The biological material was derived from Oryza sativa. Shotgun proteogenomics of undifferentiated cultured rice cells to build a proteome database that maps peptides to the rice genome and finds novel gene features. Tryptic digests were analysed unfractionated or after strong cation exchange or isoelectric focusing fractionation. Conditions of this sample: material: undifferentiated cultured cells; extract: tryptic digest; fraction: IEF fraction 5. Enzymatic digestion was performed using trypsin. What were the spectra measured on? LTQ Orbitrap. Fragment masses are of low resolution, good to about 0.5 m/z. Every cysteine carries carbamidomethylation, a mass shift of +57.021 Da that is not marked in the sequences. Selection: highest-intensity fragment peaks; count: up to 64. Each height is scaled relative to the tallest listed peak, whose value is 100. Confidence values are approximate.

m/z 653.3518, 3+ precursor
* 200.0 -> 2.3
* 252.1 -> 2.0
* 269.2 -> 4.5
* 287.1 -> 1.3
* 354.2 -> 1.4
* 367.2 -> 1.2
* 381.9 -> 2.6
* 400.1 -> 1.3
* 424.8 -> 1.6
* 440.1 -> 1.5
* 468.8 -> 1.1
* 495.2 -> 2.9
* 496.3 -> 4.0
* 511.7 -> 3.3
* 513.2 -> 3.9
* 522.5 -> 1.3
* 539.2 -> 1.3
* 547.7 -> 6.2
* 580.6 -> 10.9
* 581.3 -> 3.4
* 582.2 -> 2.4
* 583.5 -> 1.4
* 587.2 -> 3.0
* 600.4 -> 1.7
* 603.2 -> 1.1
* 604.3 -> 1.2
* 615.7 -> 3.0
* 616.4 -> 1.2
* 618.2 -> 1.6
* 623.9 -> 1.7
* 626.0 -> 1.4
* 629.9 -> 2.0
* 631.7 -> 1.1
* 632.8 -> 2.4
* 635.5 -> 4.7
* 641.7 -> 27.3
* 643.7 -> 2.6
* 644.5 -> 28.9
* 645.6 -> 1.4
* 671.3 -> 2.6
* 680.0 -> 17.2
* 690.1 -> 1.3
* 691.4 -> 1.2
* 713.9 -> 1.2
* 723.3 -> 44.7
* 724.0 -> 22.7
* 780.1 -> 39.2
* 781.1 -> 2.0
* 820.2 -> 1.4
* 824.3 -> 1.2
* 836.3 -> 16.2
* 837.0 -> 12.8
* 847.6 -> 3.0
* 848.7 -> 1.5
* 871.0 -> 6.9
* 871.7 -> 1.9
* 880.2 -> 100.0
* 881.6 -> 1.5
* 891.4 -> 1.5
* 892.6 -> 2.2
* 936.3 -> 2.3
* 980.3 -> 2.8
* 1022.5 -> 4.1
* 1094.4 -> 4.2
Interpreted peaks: 880.2 is y18++ | 723.3 is y15++ | 780.1 is y16++ | 644.5 is y13++ | 680.0 is y14++ | 836.3 is y17++ | 580.6 is y11++ | 871.0 is y18-H2O++ | 635.5 is y13-H2O++ | 269.2 is b3-H2O | 1022.5 is y10 | 513.2 is b5 | 511.7 is y10++ | 615.7 is y12++ | 587.2 is y18+++ | 495.2 is b5-H2O | 671.3 is b7 | 200.0 is b2 | 892.6 is b19++
Matches:
1) AQSLLSAGAHPTAAADALHR: 99%
Molecular formula: C83H136N28O27
Theoretical neutral mass: 1957.0130 Da
Precursor error: +10.5 ppm
Matched intensity: 68%
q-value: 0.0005
Measured neutral mass: 1957.034 Da
Residues whose order the peaks leave open: A1-Q2, P11-H19